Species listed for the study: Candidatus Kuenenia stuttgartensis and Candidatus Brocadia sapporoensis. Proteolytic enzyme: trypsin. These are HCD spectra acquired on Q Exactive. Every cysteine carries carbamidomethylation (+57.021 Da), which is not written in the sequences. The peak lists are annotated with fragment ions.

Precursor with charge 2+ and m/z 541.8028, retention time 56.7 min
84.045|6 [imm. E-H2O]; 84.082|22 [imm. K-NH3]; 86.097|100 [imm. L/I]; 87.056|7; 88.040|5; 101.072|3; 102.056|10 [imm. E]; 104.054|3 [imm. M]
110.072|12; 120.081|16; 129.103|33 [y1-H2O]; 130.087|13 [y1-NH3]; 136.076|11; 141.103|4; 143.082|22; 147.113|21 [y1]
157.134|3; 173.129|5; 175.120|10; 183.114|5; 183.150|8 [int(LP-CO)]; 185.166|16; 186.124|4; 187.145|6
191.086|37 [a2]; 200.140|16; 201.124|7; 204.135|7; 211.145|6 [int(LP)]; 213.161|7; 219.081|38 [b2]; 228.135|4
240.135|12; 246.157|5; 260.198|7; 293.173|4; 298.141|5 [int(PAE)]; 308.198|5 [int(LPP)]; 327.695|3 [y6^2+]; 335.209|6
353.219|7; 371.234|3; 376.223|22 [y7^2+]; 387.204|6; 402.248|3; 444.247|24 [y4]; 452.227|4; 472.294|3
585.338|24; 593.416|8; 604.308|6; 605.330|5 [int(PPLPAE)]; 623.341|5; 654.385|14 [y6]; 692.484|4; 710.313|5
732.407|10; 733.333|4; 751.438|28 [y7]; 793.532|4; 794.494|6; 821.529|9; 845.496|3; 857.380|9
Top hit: SMLPPLPAEK
ID confidence: near certain, 99%
Alternatives: none in contention
PTMs: none
Calculated monoisotopic mass: 1081.5842 Da
Bonds covered: 5 of 9
Protein: CO-methylating acetyl-CoA synthase (acsB, Q1PYY9)
Location: 72-81
Organism: Kuenenia stuttgartiensis
Precursor neutral mass: 1081.591 Da